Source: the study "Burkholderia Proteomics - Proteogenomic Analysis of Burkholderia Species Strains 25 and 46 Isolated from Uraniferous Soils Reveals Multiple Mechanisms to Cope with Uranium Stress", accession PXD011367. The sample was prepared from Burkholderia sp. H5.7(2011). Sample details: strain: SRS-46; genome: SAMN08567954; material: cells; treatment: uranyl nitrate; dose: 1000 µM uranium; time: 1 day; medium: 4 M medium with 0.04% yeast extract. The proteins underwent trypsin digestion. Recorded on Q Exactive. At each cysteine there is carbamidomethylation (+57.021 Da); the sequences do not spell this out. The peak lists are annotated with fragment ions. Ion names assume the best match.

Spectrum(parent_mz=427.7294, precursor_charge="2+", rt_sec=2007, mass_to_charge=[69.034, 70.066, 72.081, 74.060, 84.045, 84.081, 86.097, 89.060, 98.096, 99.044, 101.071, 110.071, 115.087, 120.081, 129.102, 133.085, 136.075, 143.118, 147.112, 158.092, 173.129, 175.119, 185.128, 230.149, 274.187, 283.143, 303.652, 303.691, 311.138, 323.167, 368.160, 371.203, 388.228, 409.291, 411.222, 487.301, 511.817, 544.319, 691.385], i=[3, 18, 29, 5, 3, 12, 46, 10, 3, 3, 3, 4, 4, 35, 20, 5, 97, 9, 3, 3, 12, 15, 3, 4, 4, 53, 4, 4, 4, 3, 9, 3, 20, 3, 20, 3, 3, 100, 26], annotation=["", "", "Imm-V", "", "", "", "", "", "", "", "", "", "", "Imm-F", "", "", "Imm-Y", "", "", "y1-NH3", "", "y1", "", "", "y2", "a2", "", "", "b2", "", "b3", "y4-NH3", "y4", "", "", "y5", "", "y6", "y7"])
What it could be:
1. YFGVGGVR (0.99)
Calculated monoisotopic mass: 853.4446 Da
Bond coverage: 6 of 7
Precursor neutral mass: 853.444 Da